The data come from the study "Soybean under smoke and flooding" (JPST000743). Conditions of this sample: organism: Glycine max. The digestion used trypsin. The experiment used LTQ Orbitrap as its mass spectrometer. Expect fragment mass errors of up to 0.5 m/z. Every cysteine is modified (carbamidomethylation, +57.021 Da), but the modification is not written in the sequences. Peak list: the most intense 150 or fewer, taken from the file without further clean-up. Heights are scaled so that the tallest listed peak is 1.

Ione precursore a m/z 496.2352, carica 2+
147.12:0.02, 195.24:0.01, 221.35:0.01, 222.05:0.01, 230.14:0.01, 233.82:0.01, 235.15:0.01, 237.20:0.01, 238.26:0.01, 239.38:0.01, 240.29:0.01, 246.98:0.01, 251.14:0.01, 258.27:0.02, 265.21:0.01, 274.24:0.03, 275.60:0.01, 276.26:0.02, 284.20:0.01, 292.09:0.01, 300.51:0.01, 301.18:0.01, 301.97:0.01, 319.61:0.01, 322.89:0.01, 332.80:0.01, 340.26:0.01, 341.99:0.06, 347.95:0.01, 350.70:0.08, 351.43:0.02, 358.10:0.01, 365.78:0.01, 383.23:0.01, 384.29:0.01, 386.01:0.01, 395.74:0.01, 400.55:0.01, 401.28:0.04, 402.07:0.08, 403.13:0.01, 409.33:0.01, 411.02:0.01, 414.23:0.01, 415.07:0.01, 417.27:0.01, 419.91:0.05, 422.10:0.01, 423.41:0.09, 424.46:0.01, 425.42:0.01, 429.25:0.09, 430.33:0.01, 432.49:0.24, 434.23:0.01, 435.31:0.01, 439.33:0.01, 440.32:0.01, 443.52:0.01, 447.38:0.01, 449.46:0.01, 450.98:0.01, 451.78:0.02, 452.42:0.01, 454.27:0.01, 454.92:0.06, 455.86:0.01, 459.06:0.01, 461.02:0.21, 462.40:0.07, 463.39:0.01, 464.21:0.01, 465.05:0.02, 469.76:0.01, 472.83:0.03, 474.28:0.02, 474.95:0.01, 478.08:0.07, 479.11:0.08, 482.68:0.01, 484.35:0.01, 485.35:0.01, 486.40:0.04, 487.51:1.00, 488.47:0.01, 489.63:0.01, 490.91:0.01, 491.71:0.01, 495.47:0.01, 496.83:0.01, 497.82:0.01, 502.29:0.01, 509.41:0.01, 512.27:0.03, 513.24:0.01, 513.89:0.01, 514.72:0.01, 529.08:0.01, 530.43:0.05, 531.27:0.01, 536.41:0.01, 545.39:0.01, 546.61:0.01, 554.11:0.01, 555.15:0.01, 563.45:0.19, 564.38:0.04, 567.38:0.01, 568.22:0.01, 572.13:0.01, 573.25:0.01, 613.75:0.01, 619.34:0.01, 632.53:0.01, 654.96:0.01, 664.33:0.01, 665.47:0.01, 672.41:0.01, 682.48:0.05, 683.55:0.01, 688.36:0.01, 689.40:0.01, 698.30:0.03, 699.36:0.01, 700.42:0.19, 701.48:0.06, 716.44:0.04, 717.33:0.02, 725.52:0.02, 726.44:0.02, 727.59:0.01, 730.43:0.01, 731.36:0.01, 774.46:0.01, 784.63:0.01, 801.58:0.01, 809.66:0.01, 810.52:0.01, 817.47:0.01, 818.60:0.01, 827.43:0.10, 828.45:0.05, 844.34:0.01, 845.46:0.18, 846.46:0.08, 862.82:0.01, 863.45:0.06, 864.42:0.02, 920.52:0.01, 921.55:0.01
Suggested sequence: AGYHTWEK - 99%
Modifications: none | Elemental formula: C46H62N12O13 | Share of listed intensity explained: 69% | Observed mass: 990.456 Da | Residues the ladder does not order: none
Fragment assignments:
487.51: precursor-H2O 2+
432.49: y6 2+
461.02: y7 2+
563.45: y4
700.42: y5
845.46: b7
827.43: b7-H2O
423.41: b7 2+ or y6-H2O 2+
429.25: b4
350.70: y5 2+
462.40: y3
701.48: y5 M+1
863.45: y6
682.48: y5-H2O
530.43: b5
401.28: a4
564.38: y4 M+1
716.44: b6
698.30: b6-H2O
274.24: b3-H2O
512.27: b5-H2O
258.27: y2-H2O
147.12: y1
864.42: y6 M+1
717.33: b6 M+1
531.27: b5 M+1
463.39: y3 M+1
430.33: b4 M+1
699.36: b6-H2O M+1
513.24: b5-H2O M+1
683.55: y5-H2O M+1